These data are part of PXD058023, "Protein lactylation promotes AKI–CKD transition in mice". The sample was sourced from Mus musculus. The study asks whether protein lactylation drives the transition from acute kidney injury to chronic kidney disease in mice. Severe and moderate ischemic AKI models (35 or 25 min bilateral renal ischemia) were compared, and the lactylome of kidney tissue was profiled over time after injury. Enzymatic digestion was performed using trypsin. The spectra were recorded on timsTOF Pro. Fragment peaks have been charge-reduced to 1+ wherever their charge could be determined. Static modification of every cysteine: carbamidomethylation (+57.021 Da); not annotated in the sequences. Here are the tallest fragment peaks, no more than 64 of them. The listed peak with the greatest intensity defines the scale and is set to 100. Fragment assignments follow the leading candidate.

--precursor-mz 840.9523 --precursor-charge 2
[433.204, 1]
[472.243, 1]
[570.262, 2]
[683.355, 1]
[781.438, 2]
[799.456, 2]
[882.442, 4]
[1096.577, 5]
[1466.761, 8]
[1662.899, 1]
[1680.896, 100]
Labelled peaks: 433.204 [y3], 570.262 [y4], 683.355 [y5], 882.442 [y7], 1096.577 [y8], 1466.761 [y11], 472.243 [b4], 799.456 [b6], 781.438 [b6-H2O], 1680.896 [precursor]
Sequence: TIEQIK[+86.0368]AQLHEER - 0.90
Formula: C72H121N21O25
Precursor error: +3.4 ppm
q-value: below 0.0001
Protein match: Thyroid hormone receptor interactor 11 (Trip11, B2RY51)
Residues: 968-980
Species: Mus musculus
Stretches of unproven order: T1-I2, E3-Q4, A7-Q8, E11-R13